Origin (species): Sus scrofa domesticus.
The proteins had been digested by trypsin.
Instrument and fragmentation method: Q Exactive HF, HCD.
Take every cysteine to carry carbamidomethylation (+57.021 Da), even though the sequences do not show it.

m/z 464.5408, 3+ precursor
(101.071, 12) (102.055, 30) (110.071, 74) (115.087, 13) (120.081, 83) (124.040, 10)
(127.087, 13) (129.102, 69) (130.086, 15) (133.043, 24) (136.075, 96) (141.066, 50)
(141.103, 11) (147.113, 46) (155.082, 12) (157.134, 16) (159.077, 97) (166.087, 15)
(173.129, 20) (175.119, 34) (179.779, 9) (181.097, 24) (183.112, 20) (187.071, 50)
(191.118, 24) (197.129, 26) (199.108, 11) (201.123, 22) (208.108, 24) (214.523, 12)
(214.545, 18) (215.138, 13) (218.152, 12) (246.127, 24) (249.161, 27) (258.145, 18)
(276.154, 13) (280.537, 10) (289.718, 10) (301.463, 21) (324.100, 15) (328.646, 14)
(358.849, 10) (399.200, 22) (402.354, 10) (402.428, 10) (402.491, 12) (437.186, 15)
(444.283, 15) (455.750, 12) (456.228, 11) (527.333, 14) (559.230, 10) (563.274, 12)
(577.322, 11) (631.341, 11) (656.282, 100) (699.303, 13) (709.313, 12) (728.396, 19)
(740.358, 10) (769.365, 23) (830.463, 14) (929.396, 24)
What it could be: {"GELYCLPCHDK": "almost certain, 99%"}
Modified residues: only the fixed ones; Backbone bonds with an ion: 7 of 10; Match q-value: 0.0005; Observed mass: 1390.601 Da; Stretches of unproven order: G1-E2, L3-Y4, H9-D10
Marked peaks:
y1	147.113
y3	399.200
y4	559.230
y5	656.282
y5^2	328.646
y6	769.365
y7	929.396
b2	187.071
y1-H2O	129.102
y1-NH3	130.086
a2	159.077
int(LYC)	437.186
immonium E	102.055
immonium H	110.071
immonium C(cam)	133.043
immonium Y	136.075